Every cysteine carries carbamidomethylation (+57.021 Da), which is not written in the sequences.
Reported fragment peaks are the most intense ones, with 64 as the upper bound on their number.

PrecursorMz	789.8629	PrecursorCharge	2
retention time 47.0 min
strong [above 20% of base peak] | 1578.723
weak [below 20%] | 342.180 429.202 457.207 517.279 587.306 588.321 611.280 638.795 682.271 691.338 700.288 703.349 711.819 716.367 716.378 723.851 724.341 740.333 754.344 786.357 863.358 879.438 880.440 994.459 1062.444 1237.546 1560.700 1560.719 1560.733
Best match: VGNADQDYQAPSWK, secure
Modified residues: none
Chemical formula: C69H99N19O24
Calculated monoisotopic mass: 1577.7110 Da
Precursor mass error: +0.1 ppm
Matched intensity: 74%
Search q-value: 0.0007
Source protein: Tail fiber protein (A0A6M4B7C7)
Position in protein: 363-376
Order not fixed by the main ion series: N3-A4, P11-K14
Explained peaks: y4 = 517.28 | y5 = 588.32 | y6 = 716.37 | y7 = 879.44 | y8 = 994.46 | y10 = 1237.55 | y12(2+) = 711.82 | y13(2+) = 740.33 | b4 = 342.18 | b5 = 457.21 | b7 = 700.29 | b8 = 863.36 | b10 = 1062.44 | b7-H2O = 682.27 | precursor = 1578.72

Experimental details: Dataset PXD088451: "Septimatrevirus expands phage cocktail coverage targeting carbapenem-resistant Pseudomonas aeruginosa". Protease for the digest: trypsin. Acquisition was done on timsTOF HT.